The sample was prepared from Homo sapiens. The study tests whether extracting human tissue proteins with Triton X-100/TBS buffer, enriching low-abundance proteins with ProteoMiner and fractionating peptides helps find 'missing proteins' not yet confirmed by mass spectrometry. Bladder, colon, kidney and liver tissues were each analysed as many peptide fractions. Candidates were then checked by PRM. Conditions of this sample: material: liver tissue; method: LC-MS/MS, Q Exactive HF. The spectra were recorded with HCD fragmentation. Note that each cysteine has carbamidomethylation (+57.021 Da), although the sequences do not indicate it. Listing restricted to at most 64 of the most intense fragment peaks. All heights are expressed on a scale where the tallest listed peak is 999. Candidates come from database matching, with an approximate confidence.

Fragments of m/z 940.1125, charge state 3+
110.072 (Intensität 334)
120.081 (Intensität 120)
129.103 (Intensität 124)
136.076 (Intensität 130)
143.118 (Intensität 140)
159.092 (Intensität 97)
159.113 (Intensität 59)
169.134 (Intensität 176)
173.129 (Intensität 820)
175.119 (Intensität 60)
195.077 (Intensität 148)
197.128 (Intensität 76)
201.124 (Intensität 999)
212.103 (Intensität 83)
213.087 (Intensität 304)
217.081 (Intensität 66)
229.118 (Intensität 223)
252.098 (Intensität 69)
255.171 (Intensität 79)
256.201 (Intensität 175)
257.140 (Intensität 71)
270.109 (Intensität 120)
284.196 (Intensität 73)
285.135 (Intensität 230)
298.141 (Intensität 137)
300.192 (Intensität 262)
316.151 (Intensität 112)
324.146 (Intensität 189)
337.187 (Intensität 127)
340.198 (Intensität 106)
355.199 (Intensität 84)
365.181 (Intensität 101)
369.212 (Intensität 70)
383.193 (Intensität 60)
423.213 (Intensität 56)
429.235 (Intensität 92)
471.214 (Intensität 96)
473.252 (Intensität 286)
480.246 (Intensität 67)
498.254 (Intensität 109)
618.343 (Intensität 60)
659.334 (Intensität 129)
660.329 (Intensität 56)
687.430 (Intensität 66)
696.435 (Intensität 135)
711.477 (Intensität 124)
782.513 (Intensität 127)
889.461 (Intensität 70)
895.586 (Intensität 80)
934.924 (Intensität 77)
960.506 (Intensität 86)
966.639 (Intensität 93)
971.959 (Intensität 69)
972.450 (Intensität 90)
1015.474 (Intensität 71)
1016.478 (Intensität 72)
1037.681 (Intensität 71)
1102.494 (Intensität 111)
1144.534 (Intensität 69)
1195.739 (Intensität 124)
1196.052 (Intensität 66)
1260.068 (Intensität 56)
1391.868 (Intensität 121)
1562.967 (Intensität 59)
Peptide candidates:
1. SLVESVSSSPNKESNEEEQVWHFLG - very likely, 90%
Formula: C122H184N32O45; Precursor mass error: +2.2 ppm; Cleavages seen: 9 of 24; Species: Homo sapiens; Residues whose order the peaks leave open: S1-L2, S5-V6, P10-E16, E17-V20, H22-G25
Annotated peaks:
110.072 (Intensität 334) [H immonium]
120.081 (Intensität 120) [F immonium]
129.103 (Intensität 124) [?]
136.076 (Intensität 130) [?]
143.118 (Intensität 140) [?]
159.092 (Intensität 97) [W immonium]
159.113 (Intensität 59) [?]
169.134 (Intensität 176) [?]
173.129 (Intensität 820) [a2]
175.119 (Intensität 60) [?]
195.077 (Intensität 148) [?]
197.128 (Intensität 76) [?]
201.124 (Intensität 999) [b2]
212.103 (Intensität 83) [PN internal]
213.087 (Intensität 304) [?]
217.081 (Intensität 66) [ES internal]
229.118 (Intensität 223) [VE internal]
252.098 (Intensität 69) [?]
255.171 (Intensität 79) [?]
256.201 (Intensität 175) [?]
257.140 (Intensität 71) [HF-CO internal]
270.109 (Intensität 120) [?]
284.196 (Intensität 73) [?]
285.135 (Intensität 230) [HF internal]
298.141 (Intensität 137) [VES-H2O internal]
300.192 (Intensität 262) [b3]
316.151 (Intensität 112) [VES internal]
324.146 (Intensität 189) [WH internal]
337.187 (Intensität 127) [?]
340.198 (Intensität 106) [PNK internal]
355.199 (Intensität 84) [?]
365.181 (Intensität 101) [?]
369.212 (Intensität 70) [?]
383.193 (Intensität 60) [?]
423.213 (Intensität 56) [VWH internal]
429.235 (Intensität 92) [b4]
471.214 (Intensität 96) [WHF internal]
473.252 (Intensität 286) [y4]
480.246 (Intensität 67) [?]
498.254 (Intensität 109) [b5-H2O]
618.343 (Intensität 60) [?]
659.334 (Intensität 129) [y5]
660.329 (Intensität 56) [?]
687.430 (Intensität 66) [?]
696.435 (Intensität 135) [?]
711.477 (Intensität 124) [?]
782.513 (Intensität 127) [?]
889.461 (Intensität 70) [?]
895.586 (Intensität 80) [?]
934.924 (Intensität 77) [?]
960.506 (Intensität 86) [?]
966.639 (Intensität 93) [?]
971.959 (Intensität 69) [y16++]
972.450 (Intensität 90) [?]
1015.474 (Intensität 71) [y17++]
1016.478 (Intensität 72) [?]
1037.681 (Intensität 71) [?]
1102.494 (Intensität 111) [y19++]
1144.534 (Intensität 69) [y9]
1195.739 (Intensität 124) [?]
1196.052 (Intensität 66) [?]
1260.068 (Intensität 56) [y22++]
1391.868 (Intensität 121) [?]
1562.967 (Intensität 59) [?]